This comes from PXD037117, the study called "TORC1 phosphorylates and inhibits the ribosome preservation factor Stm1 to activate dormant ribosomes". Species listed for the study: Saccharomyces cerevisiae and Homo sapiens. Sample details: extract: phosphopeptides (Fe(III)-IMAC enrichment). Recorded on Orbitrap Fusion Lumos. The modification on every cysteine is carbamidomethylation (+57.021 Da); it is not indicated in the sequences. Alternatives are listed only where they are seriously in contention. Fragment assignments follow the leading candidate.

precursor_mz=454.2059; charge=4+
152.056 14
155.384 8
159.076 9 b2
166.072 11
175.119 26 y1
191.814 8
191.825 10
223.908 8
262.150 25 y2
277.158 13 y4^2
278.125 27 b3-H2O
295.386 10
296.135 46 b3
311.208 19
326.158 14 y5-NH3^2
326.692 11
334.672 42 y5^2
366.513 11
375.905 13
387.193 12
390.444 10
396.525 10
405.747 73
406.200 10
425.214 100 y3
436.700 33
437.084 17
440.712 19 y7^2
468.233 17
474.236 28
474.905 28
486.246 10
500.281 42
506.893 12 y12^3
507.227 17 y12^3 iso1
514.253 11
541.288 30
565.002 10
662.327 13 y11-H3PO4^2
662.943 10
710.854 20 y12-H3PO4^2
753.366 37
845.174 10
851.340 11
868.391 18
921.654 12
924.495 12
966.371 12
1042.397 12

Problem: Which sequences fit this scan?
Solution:
1) SAHPARFS[Phospho]PDDKYSR, probability 0.99

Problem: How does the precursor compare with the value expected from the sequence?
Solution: The computed m/z is 454.2059; the error is therefore 0.0 ppm.

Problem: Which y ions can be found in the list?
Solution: y1, y2, y3, y4, y5, y7 and y12.

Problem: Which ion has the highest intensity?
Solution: The peak at m/z 425.214 belongs to y3, i.e. the last 3 residues (YSR), charge 1+.

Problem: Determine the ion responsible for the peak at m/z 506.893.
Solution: m/z 506.893 is y12^3: the last 12 residues (PARFSPDDKYSR), charge 3+.